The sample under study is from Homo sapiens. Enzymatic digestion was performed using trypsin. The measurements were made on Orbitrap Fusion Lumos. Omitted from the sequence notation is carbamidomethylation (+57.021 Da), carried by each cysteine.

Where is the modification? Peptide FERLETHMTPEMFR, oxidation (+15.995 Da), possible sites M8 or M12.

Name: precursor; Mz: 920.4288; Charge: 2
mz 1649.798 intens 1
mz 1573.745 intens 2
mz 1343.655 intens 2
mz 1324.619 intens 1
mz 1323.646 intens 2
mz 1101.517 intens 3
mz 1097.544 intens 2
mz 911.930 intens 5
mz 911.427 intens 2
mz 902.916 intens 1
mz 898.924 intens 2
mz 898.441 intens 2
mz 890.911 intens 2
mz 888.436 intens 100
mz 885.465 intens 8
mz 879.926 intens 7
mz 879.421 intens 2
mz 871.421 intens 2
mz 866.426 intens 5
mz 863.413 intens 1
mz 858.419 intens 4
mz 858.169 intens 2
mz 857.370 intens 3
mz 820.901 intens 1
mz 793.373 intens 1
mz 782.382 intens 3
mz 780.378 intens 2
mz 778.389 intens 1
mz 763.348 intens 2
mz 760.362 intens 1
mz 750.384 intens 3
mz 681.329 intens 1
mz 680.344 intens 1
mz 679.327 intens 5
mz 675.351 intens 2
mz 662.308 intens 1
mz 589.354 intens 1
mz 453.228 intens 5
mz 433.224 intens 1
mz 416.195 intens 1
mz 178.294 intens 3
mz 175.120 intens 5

Answer: M8 (FERLETHM[Oxidation]TPEMFR). The site that agrees with y3 at 453.228, y5 at 679.327 and y6 at 780.378 is M8 and not M12.

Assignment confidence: very strong, 98%
Explained peaks: parent-CH4SO++ (888.436), parent-NH3++ (911.930), y1 (175.120), y5 (679.327), y3 (453.228), y9-CH4SO (1101.517), y12++ (782.382), y12-CH4SO++ (750.384), b5 (675.351), y11-CH4SO (1343.655), b11-CH4SO (1323.646), parent-H2O++ (911.427), y6-NH3 (763.348), y6 (780.378), b9-CH4SO (1097.544), y7-CH4SO (863.413), b3 (433.224), y5-NH3 (662.308), b3-NH3 (416.195)